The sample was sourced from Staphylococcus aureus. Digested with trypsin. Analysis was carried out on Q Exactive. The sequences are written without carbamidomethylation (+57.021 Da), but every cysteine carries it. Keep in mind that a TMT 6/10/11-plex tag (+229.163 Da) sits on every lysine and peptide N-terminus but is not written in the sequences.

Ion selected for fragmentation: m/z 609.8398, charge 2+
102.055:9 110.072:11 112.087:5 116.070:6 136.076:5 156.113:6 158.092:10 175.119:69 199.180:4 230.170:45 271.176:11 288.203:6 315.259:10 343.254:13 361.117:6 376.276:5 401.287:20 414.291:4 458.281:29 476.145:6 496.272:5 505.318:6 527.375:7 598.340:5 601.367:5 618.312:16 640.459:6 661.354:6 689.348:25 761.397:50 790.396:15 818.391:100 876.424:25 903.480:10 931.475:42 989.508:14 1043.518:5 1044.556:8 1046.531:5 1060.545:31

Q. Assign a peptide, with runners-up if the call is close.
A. LDCAEIIR
Assignment confidence: 99%

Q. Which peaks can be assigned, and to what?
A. 818.391 b_5, 175.119 y_1, 761.397 y_6, 230.170 whole tag, 931.475 b_6, 458.281 b_2, 876.424 y_7, 689.348 b_4, 401.287 y_3, 618.312 b_3, 790.396 a_5, 343.254 b_1, 271.176 y_2-NH3, 903.480 a_6, 315.259 a_1, 158.092 y_1-NH3, 102.055 imm(E), 1044.556 b_7, 288.203 y_2, 476.145 DCAE internal, 661.354 a_4, 361.117 CAE internal, 112.087 imm(R-NH3), 601.367 y_5

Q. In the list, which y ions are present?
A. y1, y2, y3, y5, y6 and y7.